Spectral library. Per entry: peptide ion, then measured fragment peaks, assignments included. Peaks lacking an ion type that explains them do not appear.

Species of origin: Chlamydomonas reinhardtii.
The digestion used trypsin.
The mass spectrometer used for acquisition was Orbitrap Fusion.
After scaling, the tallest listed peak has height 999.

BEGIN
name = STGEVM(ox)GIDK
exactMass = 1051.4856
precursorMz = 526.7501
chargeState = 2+
m/z|rel_int|annotation
864.413|999|y8
517.744|510|prec-18^2+
800.415|492|y8-64
678.349|419|y6
161.092|372|a2
262.139|331|y2
432.244|324|y4
189.087|297|b2
579.281|255|y5
228.098|199|b3-18
414.238|158|y4-18
375.150|150|b4
286.139|141|internal GEV
END
Confidence: 99%

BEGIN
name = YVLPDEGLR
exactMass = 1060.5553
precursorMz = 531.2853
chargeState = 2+
m/z|rel_int|annotation
686.347|999|y6
235.144|775|a2
799.431|555|y7
263.139|466|b2
343.677|300|y6^2+
136.076|298|imm. Y
474.267|218|y4
400.219|186|y7^2+
589.294|90|y5
345.224|68|y3
175.119|49|y1
376.223|41|b3
898.500|39|y8
572.268|20|y5-17
669.320|19|y6-17
213.087|15|internal PD
512.235|15|internal PDEGL
782.406|13|y7-17
158.092|11|y1-17
399.151|10|internal PDEG
END
Confidence: 99%

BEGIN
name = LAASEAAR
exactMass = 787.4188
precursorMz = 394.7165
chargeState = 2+
m/z|rel_int|annotation
604.305|999|y6
675.342|543|y7
157.134|480|a2
185.128|317|b2
533.267|308|y5
317.193|189|y3
175.119|174|y1
446.235|109|y4
229.129|105|y2-17
586.294|75|y6-18
288.119|74|internal ASE
515.258|69|y5-18
END
Confidence: 99%

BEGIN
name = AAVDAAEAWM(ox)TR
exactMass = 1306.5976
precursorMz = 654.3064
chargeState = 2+
m/z|rel_int|annotation
1066.461|999|y9
680.319|980|y5
880.397|908|y7
809.362|846|y6
951.437|417|y8
1002.462|384|y9-64
286.139|347|internal AVD
175.119|288|y1
143.081|287|b2
887.437|283|y8-64
242.150|264|b3
END
Confidence: 99%

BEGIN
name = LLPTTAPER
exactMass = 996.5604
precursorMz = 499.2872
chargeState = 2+
m/z|rel_int|annotation
386.203|999|y7^2+
771.399|682|y7
573.298|448|y5
674.346|391|y6
199.180|283|a2
377.198|165|y7-18^2+
472.251|145|y4
171.113|145|internal PT-28
199.107|140|internal PT
401.214|93|y3
175.119|74|y1
END
Confidence: 99%